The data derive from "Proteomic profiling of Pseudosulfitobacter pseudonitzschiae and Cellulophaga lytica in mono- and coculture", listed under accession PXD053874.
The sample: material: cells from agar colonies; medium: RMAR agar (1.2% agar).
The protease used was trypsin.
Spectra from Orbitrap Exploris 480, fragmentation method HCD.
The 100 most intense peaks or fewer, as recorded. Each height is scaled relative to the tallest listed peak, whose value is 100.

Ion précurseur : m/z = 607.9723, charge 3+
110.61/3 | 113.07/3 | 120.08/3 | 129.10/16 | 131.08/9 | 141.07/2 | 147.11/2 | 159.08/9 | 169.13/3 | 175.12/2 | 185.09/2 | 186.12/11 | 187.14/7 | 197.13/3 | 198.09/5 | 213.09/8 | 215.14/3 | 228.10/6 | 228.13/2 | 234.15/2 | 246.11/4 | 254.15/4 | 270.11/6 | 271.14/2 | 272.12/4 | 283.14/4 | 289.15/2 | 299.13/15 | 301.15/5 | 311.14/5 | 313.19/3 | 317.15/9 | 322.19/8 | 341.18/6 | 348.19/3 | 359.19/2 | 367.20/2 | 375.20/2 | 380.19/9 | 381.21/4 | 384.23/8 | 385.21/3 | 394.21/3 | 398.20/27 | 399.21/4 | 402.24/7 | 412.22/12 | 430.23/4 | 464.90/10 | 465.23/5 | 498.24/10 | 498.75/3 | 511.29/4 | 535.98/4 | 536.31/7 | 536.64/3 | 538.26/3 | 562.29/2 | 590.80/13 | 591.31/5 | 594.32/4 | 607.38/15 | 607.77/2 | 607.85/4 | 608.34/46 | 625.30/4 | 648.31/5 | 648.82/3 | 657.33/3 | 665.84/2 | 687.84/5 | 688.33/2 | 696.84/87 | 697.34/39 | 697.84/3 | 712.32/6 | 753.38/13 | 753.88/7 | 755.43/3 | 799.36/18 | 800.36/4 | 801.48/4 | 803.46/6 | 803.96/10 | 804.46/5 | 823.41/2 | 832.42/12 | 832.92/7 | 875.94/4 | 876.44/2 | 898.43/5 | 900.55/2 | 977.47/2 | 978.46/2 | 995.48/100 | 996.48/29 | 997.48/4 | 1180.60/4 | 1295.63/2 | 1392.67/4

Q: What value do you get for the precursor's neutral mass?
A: From (m/z − 1.00728) × 3 we get 1820.895 Da.

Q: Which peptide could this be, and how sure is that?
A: ASGTLPDGKPVSSSSEFR - near certain, 99%

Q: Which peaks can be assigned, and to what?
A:
120.08	Imm-F
131.08	a2
141.07	b2-H2O
159.08	b2
169.13	int(PV-CO)
175.12	y1
185.09	int(PD-CO)
186.12	int(GK)
187.14	int(TL-CO)
197.13	int(PV)
198.09	b3-H2O
213.09	int(PD)
215.14	int(TL)
228.10	int(SGT-H2O)
246.11	int(SGT)
270.11	int(PDG)
289.15	a4
299.13	b4-H2O
301.15	int(DGK)
317.15	b4
322.19	y2
359.19	int(SGTL)
398.20	int(PDGK)
399.21	int(PDGK) 13C
402.24	a5
412.22	b5-H2O
430.23	b5
498.24	y9^2
498.75	y9^2 13C
538.26	y4
562.29	y10^2
590.80	y11^2
591.31	y11^2 13C
594.32	int(PDGKPV)
625.30	y5
648.31	y12^2
648.82	y12^2 13C
687.84	y13-H2O^2
688.33	y13-H2O^2 13C
696.84	y13^2
697.34	y13^2 13C
697.84	y13^2 13C2
712.32	y6
753.38	y14^2
753.88	y14^2 13C
799.36	y7
800.36	y7 13C
823.41	y16-H2O^2
832.42	y16^2
832.92	y16^2 13C
875.94	y17^2
876.44	y17^2 13C
898.43	y8
977.47	y9-H2O
978.46	y9-H2O 13C
995.48	y9
996.48	y9 13C
997.48	y9 13C2
1180.60	y11
1295.63	y12
1392.67	y13

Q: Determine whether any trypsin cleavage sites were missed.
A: No site was missed.

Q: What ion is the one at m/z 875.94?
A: m/z: 875.94 | Ion: y17^2 | Description: the last 17 residues (SGTLPDGKPVSSSSEFR), charge 2+

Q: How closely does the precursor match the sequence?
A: The computed m/z is 607.9708; the error is therefore +2.5 ppm.

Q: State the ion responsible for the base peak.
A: Identity of m/z 995.48: y9 - the last 9 residues (PVSSSSEFR), charge 1+.